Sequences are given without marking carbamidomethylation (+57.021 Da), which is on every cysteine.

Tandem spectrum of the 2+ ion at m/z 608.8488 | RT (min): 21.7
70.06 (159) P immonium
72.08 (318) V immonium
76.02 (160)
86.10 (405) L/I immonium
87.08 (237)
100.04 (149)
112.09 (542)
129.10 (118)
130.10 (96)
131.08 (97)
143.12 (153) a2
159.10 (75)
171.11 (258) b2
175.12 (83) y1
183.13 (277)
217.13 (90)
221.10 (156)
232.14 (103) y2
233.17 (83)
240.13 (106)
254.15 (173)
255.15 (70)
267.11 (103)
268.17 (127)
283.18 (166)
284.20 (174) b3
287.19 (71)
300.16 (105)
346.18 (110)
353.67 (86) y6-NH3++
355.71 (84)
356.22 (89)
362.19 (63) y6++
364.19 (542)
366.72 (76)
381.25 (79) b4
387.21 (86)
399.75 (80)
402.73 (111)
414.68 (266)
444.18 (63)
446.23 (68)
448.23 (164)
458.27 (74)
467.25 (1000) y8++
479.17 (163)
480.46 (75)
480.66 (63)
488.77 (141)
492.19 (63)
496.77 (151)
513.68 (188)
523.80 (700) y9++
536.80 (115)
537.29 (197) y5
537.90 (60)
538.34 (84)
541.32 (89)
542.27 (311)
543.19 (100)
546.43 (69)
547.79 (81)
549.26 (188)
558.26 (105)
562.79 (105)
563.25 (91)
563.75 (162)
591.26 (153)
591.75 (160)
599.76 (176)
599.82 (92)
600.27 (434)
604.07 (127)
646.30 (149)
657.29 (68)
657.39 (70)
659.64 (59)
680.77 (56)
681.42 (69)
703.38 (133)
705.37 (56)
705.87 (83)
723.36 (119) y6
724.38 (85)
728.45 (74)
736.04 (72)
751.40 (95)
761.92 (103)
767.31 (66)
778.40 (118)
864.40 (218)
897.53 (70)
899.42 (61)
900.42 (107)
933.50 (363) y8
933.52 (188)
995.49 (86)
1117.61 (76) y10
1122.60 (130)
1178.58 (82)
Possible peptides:
#1 VALPLWPAHGR (almost certain, 99%)
PTMs: none; Elemental formula: C58H89N17O12; Precursor mass error: -3.8 ppm; Bond coverage: 8 of 10; Species: Equus caballus; Precursor neutral mass: 1215.683 Da; Residues whose order the peaks leave open: P7-H9

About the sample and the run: Taxonomy: Equus caballus. Sample conditions: material: spermatozoa; method: reversed-phase UHPLC, positive ESI, Q-TOF, auto MS/MS, label-free. Protease: trypsin. Which fragmentation method? CID.